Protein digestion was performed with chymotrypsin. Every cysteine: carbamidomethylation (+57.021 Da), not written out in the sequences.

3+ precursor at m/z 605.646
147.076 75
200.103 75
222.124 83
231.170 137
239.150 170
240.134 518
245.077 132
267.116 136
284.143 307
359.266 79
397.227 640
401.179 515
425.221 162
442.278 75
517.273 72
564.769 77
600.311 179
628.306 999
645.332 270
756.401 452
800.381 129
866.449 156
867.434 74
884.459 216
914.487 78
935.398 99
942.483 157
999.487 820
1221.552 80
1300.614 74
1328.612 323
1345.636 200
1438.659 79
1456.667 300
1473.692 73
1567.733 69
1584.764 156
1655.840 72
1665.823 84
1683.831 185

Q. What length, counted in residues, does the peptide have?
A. 15 amino acid residues.

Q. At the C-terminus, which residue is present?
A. Leucine or isoleucine, L/I.

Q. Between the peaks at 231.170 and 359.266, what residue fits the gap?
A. The spacing of 128.096 matches lysine (K), whose residue mass is 128.095.

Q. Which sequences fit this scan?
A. REDVQKQDEEAQKVL - 99%

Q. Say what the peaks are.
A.
- 628.306: b5
- 999.487: b8
- 401.179: b3
- 756.401: b6
- 1328.612: b11
- 1456.667: b12
- 884.459: b7
- 1683.831: b14
- 600.311: a5
- 866.449: b7-H2O
- 1584.764: b13
- 231.170: y2
- 245.077: ED internal
- 1665.823: b14-H2O
- 359.266: y3
- 1438.659: b12-H2O
- 564.769: b9²⁺
- 200.103: AQ internal
- 867.434: b7-NH3
- 1300.614: a11
- 1655.840: a14
- 1567.733: b13-NH3

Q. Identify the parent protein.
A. Mitochondrial proton/calcium exchanger protein (letm-1, Q9XVM0), residues 61 to 75.